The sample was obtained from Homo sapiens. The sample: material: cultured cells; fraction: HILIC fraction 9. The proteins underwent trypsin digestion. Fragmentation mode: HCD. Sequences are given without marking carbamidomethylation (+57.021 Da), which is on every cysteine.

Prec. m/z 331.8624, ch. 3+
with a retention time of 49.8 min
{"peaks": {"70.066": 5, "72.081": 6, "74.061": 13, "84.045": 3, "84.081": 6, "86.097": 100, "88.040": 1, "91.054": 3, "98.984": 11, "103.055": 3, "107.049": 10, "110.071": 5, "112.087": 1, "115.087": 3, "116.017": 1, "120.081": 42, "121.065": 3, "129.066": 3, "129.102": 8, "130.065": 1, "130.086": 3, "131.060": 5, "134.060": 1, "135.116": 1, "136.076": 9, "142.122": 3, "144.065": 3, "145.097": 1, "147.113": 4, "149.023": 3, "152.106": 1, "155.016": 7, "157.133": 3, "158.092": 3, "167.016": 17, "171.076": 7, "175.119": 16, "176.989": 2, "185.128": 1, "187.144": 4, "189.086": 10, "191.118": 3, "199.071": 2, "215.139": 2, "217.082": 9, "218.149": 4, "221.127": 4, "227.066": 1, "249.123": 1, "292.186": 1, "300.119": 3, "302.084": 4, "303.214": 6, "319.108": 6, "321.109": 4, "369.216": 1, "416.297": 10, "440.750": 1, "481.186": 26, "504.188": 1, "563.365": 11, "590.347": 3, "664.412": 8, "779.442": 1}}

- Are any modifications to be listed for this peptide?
  No, none to report.

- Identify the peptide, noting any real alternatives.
  LTDTFLKR, 99%

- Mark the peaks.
  74.061  imm(T)
84.081  imm(K-NH3)
86.097  imm(L/I)
88.040  imm(D)
112.087  imm(R-NH3)
120.081  imm(F)
158.092  y1-NH3
175.119  y1
187.144  a2
189.086  int TD-CO
199.071  int TD-H2O
215.139  b2
217.082  int TD
221.127  int TF-CO
249.123  int TF
303.214  y2
416.297  y3
440.750  y7++
563.365  y4
664.412  y5
779.442  y6